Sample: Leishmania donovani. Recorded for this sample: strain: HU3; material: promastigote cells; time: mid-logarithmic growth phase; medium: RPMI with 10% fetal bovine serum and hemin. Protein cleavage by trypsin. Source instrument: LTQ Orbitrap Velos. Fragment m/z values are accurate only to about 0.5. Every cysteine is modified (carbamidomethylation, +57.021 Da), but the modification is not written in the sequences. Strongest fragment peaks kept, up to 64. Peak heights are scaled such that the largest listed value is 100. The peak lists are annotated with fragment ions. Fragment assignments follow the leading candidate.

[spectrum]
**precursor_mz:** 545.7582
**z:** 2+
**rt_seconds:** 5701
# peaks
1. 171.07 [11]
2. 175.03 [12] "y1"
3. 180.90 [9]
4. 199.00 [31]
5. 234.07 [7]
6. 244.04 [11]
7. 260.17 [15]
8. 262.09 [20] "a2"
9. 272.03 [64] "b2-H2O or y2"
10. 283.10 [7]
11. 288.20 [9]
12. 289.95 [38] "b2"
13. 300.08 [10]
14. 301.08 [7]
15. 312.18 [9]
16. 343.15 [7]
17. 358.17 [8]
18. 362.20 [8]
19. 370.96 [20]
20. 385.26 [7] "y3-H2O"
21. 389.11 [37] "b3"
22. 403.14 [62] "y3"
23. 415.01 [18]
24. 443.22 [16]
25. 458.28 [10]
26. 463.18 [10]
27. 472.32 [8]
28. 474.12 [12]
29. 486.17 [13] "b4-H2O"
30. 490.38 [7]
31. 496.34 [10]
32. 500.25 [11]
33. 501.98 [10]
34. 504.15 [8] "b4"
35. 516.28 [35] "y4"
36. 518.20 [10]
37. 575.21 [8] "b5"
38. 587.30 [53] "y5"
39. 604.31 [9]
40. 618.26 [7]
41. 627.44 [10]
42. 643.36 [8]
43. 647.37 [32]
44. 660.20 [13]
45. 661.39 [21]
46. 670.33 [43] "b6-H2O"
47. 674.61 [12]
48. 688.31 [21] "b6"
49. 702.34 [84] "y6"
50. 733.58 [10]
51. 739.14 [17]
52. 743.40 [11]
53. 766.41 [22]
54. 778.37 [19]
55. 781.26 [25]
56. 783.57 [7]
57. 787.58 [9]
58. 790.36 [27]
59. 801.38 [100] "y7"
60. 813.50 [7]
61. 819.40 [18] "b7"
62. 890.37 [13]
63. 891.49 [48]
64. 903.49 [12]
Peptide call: CEVDALMPR (confidence 99%)
PTMs: only the fixed ones | Formula: C44H75N13O15S2 | Monoisotopic mass: 1089.4947 Da | Matched intensity: 50% | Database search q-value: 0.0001 | Residues the ladder does not order: C1-E2